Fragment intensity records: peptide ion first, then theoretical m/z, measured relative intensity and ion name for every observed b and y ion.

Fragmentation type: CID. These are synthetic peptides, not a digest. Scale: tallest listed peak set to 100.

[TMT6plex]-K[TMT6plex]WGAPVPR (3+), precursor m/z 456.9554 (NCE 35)
175.119/7 (y1)
272.172/5 (y2)
294.218/23 (b1(2+))
387.257/16 (b2(2+))
415.768/18 (b3(2+))
468.293/17 (y4)
499.813/19 (b5(2+))
539.330/4 (y5)
549.347/100 (b6(2+))
587.428/2 (b1)
596.352/12 (y6)
597.874/11 (b7(2+))
782.431/9 (y7)
901.566/1 (b4)

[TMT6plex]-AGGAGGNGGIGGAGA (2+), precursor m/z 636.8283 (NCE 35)
218.114/3 (y3)
275.135/10 (y4)
301.207/7 (b1)
332.156/41 (y5)
415.250/3 (b3)
445.241/10 (y6)
486.287/17 (b4)
502.262/14 (y7)
543.309/10 (b5)
559.283/21 (y8)
600.330/10 (b6)
673.326/7 (y9)
714.373/24 (b7)
730.348/7 (y10)
771.395/14 (b8)
787.369/14 (y11)
828.416/24 (b9)
858.406/3 (y12)
915.428/3 (y13)
941.500/100 (b10)
972.449/10 (y14)
998.522/28 (b11)
1055.543/17 (b12)

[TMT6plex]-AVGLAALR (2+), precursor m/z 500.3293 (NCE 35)
175.119/30 (y1)
272.184/4 (y5(2+))
288.203/3 (y2)
300.695/1 (y6(2+))
301.207/27 (b1)
359.240/3 (y3)
400.276/19 (b2)
430.277/6 (y4)
457.297/13 (b3)
543.361/6 (y5)
570.381/26 (b4)
600.383/36 (y6)
641.418/56 (b5)
699.451/37 (y7)
712.456/100 (b6)
825.540/41 (b7)

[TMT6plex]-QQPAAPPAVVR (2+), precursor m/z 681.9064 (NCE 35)
274.187/2 (y2)
358.229/46 (b1)
373.256/1 (y3)
444.293/1 (y4)
486.287/78 (b2)
541.346/3 (y5)
583.340/2 (b3)
638.398/37 (y6)
654.377/13 (b4)
709.436/9 (y7)
725.414/60 (b5)
780.473/5 (y8)
822.467/2 (b6)
877.525/100 (y9)
990.557/6 (b8)
1005.584/31 (y10)
1089.625/7 (b9)
1188.694/12 (b10)

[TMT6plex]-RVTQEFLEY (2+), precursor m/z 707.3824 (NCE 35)
386.271/2 (b1)
422.248/14 (b5(2+))
495.782/21 (b6(2+))
552.324/33 (b7(2+))
586.387/1 (b3)
616.845/100 (b8(2+))
714.446/1 (b4)
843.489/6 (b5)
990.557/10 (b6)
1103.641/12 (b7)
1232.684/4 (b8)

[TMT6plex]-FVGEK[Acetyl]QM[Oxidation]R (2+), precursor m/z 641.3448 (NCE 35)
322.154/3 (y2)
375.184/1 (y5(2+))
377.239/66 (b1)
416.742/10 (b5(2+))
450.213/7 (y3)
453.229/2 (y7(2+))
476.307/63 (b2)
480.771/3 (b6(2+))
533.328/13 (b3)
554.289/8 (b7(2+))
620.318/79 (y4)
662.371/100 (b4)
749.361/5 (y5)
806.383/56 (y6)
832.477/34 (b5)
905.451/48 (y7)
960.535/48 (b6)
1107.571/14 (b7)

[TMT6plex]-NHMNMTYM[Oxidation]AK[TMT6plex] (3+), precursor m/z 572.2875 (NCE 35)
297.678/6 (y3(2+))
363.681/25 (b4(2+))
376.276/44 (y1)
379.209/19 (y4(2+))
429.202/19 (b5(2+))
429.733/6 (y5(2+))
447.313/56 (y2)
479.725/31 (b6(2+))
481.272/12 (b2)
552.275/100 (y7(2+))
561.257/25 (b7(2+))
594.348/62 (y3)
612.313/12 (b3)
617.795/6 (y8(2+))
634.775/62 (b8(2+))
670.293/19 (b9(2+))
726.355/12 (b4)
757.412/31 (y4)
857.396/6 (b5)
858.459/12 (y5)
958.444/6 (b6)

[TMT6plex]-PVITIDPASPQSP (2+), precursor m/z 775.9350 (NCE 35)
331.161/5 (y3)
426.291/3 (b2)
428.214/36 (y4)
515.246/12 (y5)
539.375/7 (b3)
586.283/5 (y6)
640.423/3 (b4)
683.336/23 (y7)
753.507/50 (b5)
798.363/14 (y8)
868.534/28 (b6)
911.447/3 (y9)
965.587/4 (b7)
1012.495/5 (y10)
1036.624/19 (b8)
1123.656/100 (b9)
1125.579/7 (y11)
1220.709/9 (b10)
1348.767/5 (b11)
1435.799/3 (b12)

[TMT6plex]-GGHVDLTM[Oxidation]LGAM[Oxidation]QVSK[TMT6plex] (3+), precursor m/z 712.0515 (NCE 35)
348.187/3 (b5(2+))
376.276/15 (y1)
404.729/3 (b6(2+))
419.239/5 (y5(2+))
455.253/5 (b7(2+))
463.308/78 (y2)
481.272/3 (b3)
483.268/1 (y7(2+))
528.771/24 (b8(2+))
539.810/9 (y8(2+))
562.376/32 (y3)
580.340/5 (b4)
585.313/24 (b9(2+))
613.824/40 (b10(2+))
649.342/37 (b11(2+))
663.852/8 (y10(2+))
690.435/71 (y4)
695.367/9 (b5)
720.394/1 (y11(2+))
722.860/16 (b12(2+))
777.907/4 (y12(2+))
786.889/60 (b13(2+))
808.451/8 (b6)
827.441/8 (y13(2+))
836.423/100 (b14(2+))
837.470/37 (y5)
879.939/11 (b15(2+))
895.971/6 (y14(2+))
908.507/9 (y6)
909.499/9 (b7)
965.529/23 (y7)
1056.535/5 (b8)
1078.613/5 (y8)
1169.619/7 (b9)
1225.648/2 (y9)
1226.640/3 (b10)
1297.677/6 (b11)

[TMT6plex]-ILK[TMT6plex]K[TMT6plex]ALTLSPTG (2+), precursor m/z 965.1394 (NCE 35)
343.254/3 (b1)
361.172/1 (y4)
456.338/2 (b2)
677.991/29 (b6(2+))
728.515/42 (b7(2+))
737.474/1 (y10(2+))
785.057/48 (b8(2+))
794.016/5 (y11(2+))
813.596/14 (b3)
828.573/100 (b9(2+))
877.100/4 (b10(2+))
927.623/9 (b11(2+))
1116.683/4 (y9)
1170.854/4 (b4)
1241.891/3 (b5)
1354.975/5 (b6)
1456.023/3 (b7)
1473.940/2 (y10)
1569.107/3 (b8)
1587.025/3 (y11)
1656.139/4 (b9)

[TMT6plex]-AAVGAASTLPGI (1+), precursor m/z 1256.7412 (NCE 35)
372.244/3 (b2)
471.313/8 (b3)
528.334/9 (b4)
599.371/15 (b5)
670.409/29 (b6)
729.414/2 (y8)
757.441/23 (b7)
858.488/40 (b8)
971.572/100 (b9)
1068.625/3 (b10)
1125.646/8 (b11)

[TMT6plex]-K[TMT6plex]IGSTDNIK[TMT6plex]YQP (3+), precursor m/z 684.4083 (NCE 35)
422.786/9 (b4(2+))
473.310/9 (b5(2+))
530.824/91 (b6(2+))
587.428/45 (b1)
604.330/100 (y8(2+))
644.387/27 (b8(2+))
647.846/27 (y9(2+))
764.450/18 (y4)
823.016/27 (b9(2+))
877.534/9 (y5)
904.548/55 (b10(2+))
968.577/36 (b11(2+))
991.577/27 (y6)